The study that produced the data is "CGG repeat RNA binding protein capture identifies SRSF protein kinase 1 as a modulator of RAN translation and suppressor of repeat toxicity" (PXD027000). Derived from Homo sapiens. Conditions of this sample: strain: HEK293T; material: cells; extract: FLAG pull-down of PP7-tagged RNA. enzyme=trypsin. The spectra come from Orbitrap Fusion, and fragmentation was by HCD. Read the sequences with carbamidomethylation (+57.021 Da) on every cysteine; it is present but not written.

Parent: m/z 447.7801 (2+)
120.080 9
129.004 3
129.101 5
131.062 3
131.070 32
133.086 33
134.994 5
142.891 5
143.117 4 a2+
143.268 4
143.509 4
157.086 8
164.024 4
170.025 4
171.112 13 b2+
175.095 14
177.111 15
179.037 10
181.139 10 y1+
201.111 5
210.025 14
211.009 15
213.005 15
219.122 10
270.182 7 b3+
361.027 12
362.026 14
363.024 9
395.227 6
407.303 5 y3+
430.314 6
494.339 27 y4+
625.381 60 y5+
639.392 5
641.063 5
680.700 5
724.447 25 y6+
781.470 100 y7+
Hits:
1. IGVMSLIR(+6), probability 99%
Mods: a heavy SILAC label on R8 | Theoretical neutral mass: 893.5464 Da | Precursor error: -0.8 ppm | Cleavages seen: 6 of 7 | Protein: Chromodomain-helicase-DNA-binding protein 4 (CHD4, Q14839) | Residues: 1496-1503 | Taxon: Homo sapiens